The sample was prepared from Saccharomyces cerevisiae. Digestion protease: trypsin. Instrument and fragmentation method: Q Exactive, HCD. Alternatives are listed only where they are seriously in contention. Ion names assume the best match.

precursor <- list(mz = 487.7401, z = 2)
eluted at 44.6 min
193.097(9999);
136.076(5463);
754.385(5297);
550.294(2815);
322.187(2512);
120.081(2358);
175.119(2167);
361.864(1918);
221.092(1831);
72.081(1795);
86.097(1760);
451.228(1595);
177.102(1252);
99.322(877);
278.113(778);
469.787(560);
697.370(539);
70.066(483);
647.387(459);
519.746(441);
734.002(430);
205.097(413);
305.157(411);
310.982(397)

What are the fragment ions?
175.119 [y1+ +R] | 322.187 [y2+ +F] | 451.228 [y3+ +E] | 550.294 [y4+ +V] | 697.370 [y5+ +F] | 754.385 [y6+ +G] | 221.092 [b2+ +GY] | 278.113 [b3+ +G] | 305.157 [y2-NH3+] | 193.097 [a2+] | 177.102 [int(GF-CO)] | 205.097 [int(GF)] | 72.081 [immonium V] | 120.081 [immonium F] | 136.076 [immonium Y]

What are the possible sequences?
GYGFVEFR [confident]

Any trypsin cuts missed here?
None present.

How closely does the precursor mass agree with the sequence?
We calculate m/z 487.7402, so the error is -0.1 ppm.

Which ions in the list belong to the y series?
y1, y2, y3, y4, y5 and y6.